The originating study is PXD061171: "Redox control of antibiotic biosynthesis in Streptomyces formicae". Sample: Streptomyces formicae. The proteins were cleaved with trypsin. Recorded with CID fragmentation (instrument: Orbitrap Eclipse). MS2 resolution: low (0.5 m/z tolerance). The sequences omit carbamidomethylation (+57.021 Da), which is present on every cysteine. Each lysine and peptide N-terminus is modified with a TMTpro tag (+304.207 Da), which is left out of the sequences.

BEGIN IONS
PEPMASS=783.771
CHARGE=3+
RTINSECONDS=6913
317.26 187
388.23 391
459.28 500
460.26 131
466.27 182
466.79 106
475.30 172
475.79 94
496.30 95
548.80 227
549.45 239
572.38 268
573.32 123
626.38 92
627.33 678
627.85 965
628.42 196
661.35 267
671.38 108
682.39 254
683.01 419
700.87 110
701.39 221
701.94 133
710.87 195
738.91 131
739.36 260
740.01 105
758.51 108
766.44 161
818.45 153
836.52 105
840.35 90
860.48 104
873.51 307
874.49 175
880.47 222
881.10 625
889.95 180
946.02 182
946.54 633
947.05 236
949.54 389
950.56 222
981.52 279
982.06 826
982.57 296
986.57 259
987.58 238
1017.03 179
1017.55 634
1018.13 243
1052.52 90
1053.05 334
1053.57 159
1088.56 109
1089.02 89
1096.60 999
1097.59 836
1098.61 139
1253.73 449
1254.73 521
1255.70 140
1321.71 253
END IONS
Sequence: DTLDSLFPGLLDSVLAAAAR (confidence 99%)
Modified residues: only the fixed ones
Molecular formula: C99[13C]7H174N24[15N]2O33
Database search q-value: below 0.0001
From protein: Transcriptional regulator, ArsR family (KY5_0954c, A0A291Q2Y5)
Taxon: Streptomyces formicae
Measured neutral mass: 2348.291 Da
Fragment annotation: y3 (317.26), y4 (388.23), y5 (459.28), y6 (572.38), y7 (671.38), y8 (758.51), y9 (873.51), y10 (986.57), y13 (1253.73), y13(2+) (627.85), y14(2+) (701.39), b5 (836.52), b6 (949.54), b7 (1096.60), b10(2+) (682.39), b11(2+) (738.91), b14(2+) (889.95), b15(2+) (946.02), b16(2+) (981.52), b17(2+) (1017.55), b18(2+) (1053.05), b19(2+) (1088.56), b5-18 (818.45), b14-18(2+) (880.47), y5+i (460.26), y6+i (573.32), y9+i (874.49), b6+i (950.56), b7+i (1097.59)